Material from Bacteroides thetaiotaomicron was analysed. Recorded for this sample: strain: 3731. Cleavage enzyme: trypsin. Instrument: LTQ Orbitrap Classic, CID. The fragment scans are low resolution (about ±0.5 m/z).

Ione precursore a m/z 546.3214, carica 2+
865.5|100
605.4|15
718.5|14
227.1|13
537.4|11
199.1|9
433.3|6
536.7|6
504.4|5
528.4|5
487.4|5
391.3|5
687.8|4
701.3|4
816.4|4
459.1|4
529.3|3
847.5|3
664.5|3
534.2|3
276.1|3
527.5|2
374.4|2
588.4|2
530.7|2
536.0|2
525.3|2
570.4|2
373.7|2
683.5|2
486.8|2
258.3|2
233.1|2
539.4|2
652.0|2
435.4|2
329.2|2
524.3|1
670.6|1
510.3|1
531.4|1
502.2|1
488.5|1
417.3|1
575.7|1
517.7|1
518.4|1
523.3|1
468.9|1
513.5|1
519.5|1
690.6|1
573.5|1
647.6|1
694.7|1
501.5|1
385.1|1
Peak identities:
276.1	y2
391.3	y3
504.4	y4
605.4	y5
718.5	y6
865.5	y7
433.3	y7²⁺
227.1	b2
374.4	b3
487.4	b4
816.4	b7
847.5	y7-H2O
199.1	a2
537.4	p-H2O²⁺
488.5	b4 iso1
First choice: LIFITLDEK
Probability: 99%
Could also be: none found
Modified residues: none | Molecular formula: C52H86N10O15 | Calculated monoisotopic mass: 1090.6274 Da | Intensity explained: 71% | Bonds covered: 6 of 8 | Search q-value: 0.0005